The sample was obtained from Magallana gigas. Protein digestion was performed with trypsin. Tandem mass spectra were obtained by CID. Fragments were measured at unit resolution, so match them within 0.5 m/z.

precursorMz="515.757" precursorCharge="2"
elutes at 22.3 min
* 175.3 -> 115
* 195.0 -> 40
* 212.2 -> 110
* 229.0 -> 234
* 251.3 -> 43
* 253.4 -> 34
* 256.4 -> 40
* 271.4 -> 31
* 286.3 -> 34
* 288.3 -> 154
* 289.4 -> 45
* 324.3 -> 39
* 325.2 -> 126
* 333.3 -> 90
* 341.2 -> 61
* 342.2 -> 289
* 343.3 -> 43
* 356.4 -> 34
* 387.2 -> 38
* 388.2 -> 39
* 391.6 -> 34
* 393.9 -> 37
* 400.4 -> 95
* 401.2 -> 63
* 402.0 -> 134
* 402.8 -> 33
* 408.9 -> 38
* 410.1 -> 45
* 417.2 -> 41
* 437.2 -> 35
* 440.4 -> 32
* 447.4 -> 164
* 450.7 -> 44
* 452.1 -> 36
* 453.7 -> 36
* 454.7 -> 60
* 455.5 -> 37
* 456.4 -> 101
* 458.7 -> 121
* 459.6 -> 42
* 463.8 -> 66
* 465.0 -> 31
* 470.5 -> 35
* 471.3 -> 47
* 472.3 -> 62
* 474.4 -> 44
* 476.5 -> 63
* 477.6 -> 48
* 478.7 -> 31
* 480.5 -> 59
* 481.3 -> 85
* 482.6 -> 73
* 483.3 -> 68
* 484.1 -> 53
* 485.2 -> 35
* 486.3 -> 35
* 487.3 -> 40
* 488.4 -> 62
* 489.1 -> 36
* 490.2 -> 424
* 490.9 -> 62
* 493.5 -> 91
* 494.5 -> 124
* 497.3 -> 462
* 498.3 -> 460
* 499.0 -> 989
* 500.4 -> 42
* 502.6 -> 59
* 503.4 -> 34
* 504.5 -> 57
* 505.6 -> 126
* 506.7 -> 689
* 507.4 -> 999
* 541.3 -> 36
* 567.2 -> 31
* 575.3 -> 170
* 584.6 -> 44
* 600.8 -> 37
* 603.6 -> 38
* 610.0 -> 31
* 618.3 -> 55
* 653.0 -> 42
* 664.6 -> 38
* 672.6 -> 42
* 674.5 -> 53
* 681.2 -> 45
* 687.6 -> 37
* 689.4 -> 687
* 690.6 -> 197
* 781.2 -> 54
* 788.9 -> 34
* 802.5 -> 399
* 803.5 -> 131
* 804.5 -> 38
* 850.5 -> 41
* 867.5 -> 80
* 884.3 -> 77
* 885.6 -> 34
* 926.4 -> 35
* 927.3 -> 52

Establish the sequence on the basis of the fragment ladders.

Neutral precursor mass: 1029.499 Da, from m/z 515.757 at charge 2+.

y series, reading in from the C-terminus, initial value water plus a proton (19.018):
y2 333.3: +314.3 = a gap that could be K/Q + W
y3 447.4: +114.1 = N
y4 575.3: +127.9 = K/Q
y5 689.4: +114.1 = N
y6 802.5: +113.1 = L/I
From: last y ion; to: whole peptide (MH+); difference: 228.0 = a gap that could be D + L/I, or E + V, or M + P, or N + N

b fragments, read from the N-terminus, starting with one proton (1.007):
b2 229.0: +228.0 = a gap that could be D + L/I, or E + V, or M + P, or N + N
b3 342.2: +113.2 = L/I
b4 456.4: +114.2 = N

Sequence with mass gaps: [228.0]LN(K/Q)N[314.3]. L is written for L/I.

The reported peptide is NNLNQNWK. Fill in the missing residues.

NN weighs 228.086, for the gap of 228.0.
WK weighs 314.174, for the gap of 314.3.
Peptide mass: 1029.499 Da (calculated).

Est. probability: 99%
Ions assigned: 333.3 = y2, 447.4 = y3, 575.3 = y4, 288.3 = y4^2+, 689.4 = y5, 802.5 = y6, 402.0 = y6^2+, 458.7 = y7^2+, 229.0 = b2, 342.2 = b3, 456.4 = b4, 212.2 = b2-NH3, 324.3 = b3-H2O, 325.2 = b3-NH3, 867.5 = b7-NH3, 506.7 = p-H2O^2+, 690.6 = y5 iso1, 803.5 = y6 iso1